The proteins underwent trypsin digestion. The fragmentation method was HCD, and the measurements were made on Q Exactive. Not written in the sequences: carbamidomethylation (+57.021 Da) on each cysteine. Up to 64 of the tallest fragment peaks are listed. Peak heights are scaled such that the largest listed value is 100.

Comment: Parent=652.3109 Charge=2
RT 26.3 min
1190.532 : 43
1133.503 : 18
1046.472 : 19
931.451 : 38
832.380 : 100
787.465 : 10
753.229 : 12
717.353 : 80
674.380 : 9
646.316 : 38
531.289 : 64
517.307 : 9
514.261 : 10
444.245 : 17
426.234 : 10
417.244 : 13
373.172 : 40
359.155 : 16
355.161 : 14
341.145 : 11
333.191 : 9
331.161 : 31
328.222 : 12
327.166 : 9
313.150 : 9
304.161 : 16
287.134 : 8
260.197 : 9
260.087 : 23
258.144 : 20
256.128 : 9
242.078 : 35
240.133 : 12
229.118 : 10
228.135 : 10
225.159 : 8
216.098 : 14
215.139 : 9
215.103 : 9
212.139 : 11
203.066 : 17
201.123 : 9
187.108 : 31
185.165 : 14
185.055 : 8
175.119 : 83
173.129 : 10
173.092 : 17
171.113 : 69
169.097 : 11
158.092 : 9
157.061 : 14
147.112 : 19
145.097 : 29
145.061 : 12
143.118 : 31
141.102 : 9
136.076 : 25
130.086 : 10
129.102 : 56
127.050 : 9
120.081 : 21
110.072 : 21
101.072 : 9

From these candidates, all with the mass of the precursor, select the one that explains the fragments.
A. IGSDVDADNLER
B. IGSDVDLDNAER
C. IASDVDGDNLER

A, that is, IGSDVDADNLER. b and y ions that find a matching peak: 14 for A, 11 for B and 6 for C.

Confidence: 99%
Ion assignments: 127.05 int(GS-H2O), 143.12 a2, 145.06 int(GS), 158.09 y1-NH3, 171.11 b2, 175.12 y1, 185.06 int(SD-H2O), 187.11 int(DV-CO), 203.07 int(SD), 215.10 int(DV), 228.14 int(NL), 240.13 b3-H2O, 242.08 int(GSD-H2O), 258.14 b3, 260.09 int(GSD), 287.13 y2-NH3, 304.16 y2, 355.16 b4-H2O, 359.16 int(GSDV), 373.17 b4, 417.24 y3, 514.26 y4-NH3, 531.29 y4, 646.32 y5, 717.35 y6, 832.38 y7, 931.45 y8, 1046.47 y9, 1133.50 y10, 1190.53 y11